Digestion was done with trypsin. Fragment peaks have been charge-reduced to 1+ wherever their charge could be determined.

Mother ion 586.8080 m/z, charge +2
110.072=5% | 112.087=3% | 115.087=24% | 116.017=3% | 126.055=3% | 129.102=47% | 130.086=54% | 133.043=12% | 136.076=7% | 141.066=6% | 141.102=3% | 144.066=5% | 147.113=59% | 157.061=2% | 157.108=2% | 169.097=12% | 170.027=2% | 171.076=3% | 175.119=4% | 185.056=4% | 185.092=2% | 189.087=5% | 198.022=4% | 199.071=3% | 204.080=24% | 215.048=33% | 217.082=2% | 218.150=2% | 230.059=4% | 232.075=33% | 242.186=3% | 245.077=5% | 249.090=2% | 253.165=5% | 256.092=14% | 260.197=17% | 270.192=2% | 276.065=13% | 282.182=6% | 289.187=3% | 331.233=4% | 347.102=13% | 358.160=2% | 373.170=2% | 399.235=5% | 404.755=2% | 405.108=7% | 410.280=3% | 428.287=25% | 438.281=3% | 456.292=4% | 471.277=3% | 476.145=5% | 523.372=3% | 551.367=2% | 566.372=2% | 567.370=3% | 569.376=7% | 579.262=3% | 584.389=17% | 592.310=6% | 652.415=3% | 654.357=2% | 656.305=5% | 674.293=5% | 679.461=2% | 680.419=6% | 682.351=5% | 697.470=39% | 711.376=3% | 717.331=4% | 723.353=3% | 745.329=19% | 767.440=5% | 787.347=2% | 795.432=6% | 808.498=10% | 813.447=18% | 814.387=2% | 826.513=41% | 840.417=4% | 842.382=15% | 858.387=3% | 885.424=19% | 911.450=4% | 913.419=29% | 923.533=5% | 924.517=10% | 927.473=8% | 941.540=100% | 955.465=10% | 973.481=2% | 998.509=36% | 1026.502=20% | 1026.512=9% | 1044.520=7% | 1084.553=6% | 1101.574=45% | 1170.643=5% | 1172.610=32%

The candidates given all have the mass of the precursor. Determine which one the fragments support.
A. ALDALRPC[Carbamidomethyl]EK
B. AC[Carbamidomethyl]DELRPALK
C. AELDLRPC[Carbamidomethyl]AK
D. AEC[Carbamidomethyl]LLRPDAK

Option: B; peptide: AC[Carbamidomethyl]DELRPALK. The b and y ion matches total 3 for A, 18 for B, 6 for C and 5 for D.

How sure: 99%
Annotated peaks: 941.54 y8 | 147.11 y1 | 130.09 y1-NH3 | 129.10 y1-H2O | 1101.57 y9 | 826.51 y7 | 697.47 y6 | 998.51 a9 | 232.08 b2 | 1172.61 p | 913.42 b8 | 428.29 y4 | 204.08 a2 | 1026.50 b9 | 885.42 a8 | 745.33 b6 | 260.20 y2 | 584.39 y5 | 842.38 b7 | 276.07 int C[Carbamidomethyl]D | 347.10 b3 | 169.10 int PA | 133.04 C(cam) immonium | 924.52 y8-NH3 | 808.50 y7-H2O | 405.11 int C[Carbamidomethyl]DE | 282.18 int PAL | 1084.55 y9-NH3 | 245.08 int DE | 923.53 y8-H2O | 476.15 b4 | 399.24 int ELR | 717.33 a6 | 331.23 y3 | 242.19 y2-H2O | 141.10 int PA-CO | 112.09 R-NH3 immonium | 471.28 y8++ | 438.28 int LRPA | 217.08 int DE-CO | 270.19 int LR | 814.39 a7 | 404.76 y7-H2O++ | 373.17 b6++ | 358.16 int DEL